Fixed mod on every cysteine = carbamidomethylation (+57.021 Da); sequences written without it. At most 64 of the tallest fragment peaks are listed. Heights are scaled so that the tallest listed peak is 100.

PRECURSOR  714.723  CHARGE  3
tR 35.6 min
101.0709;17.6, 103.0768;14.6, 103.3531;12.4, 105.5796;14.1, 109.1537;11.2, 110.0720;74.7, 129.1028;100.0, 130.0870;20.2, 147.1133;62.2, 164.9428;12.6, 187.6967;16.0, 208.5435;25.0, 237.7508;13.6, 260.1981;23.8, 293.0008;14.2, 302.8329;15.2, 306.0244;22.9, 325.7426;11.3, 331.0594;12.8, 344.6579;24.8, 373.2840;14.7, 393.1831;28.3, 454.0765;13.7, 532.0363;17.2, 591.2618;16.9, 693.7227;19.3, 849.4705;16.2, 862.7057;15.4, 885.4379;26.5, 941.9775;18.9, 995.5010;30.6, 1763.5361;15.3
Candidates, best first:
* M(ox)SEARPPPLLGQHTTHILK [90%]
Modifications: oxidation on M1
Formula: C94H156N28O27S
Matched intensity: 61%
Bond coverage: 7 of 18
Protein's organism: Homo sapiens
Labelled peaks:
129.1028 y1-H2O
110.0720 H immonium
147.1133 y1
995.5010 b9
393.1831 b7++
885.4379 b16++
344.6579 b6++
260.1981 y2
130.0870 y1-NH3
941.9775 b17++
101.0709 Q immonium
591.2618 b5
373.2840 y3

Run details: Species of origin: Homo sapiens. Sample conditions: run type: fraction series; material: kidney cortex biopsy, pooled; fraction: gel slice 15. The proteins had been digested by trypsin. Analysis was carried out on Q Exactive HF.